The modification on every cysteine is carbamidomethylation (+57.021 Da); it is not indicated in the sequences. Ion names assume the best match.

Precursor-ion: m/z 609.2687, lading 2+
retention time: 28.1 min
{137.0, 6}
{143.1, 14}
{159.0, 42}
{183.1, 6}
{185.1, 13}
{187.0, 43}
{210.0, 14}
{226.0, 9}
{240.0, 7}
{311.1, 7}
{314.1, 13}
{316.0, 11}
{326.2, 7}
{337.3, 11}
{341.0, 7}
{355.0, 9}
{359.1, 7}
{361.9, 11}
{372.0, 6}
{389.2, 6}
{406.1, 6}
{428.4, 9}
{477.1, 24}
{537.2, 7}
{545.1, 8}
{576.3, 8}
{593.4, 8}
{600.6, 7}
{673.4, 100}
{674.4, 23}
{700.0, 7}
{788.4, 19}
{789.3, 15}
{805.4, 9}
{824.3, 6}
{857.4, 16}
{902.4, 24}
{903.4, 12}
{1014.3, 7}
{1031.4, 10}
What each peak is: 185.1 [y1], 314.1 [y2], 477.1 [y3], 576.3 [y4], 673.4 [y5], 337.3 [y5++], 788.4 [y6], 902.4 [y7], 1031.4 [y8], 187.0 [b2], 316.0 [b3], 545.1 [b5], 1014.3 [y8-NH3], 159.0 [a2], 674.4 [y5 M+1], 903.4 [y7 M+1]
Plausible peptides:
#1 DAENDPVYER[+10.0083]	confident
Modifications: a heavy SILAC label on R10 | Theoretical neutral mass: 1216.5236 Da | Bond coverage: 8 of 9 | Neutral mass: 1216.523 Da | Stretches of unproven order: D1-A2

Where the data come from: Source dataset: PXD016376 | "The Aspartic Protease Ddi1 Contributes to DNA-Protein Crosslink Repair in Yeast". The material is from Saccharomyces cerevisiae. Conditions of this sample: material: chromatin fraction. The digesting enzyme was trypsin. Instrument: Orbitrap Fusion, HCD. Fragment masses are of low resolution, good to about 0.5 m/z.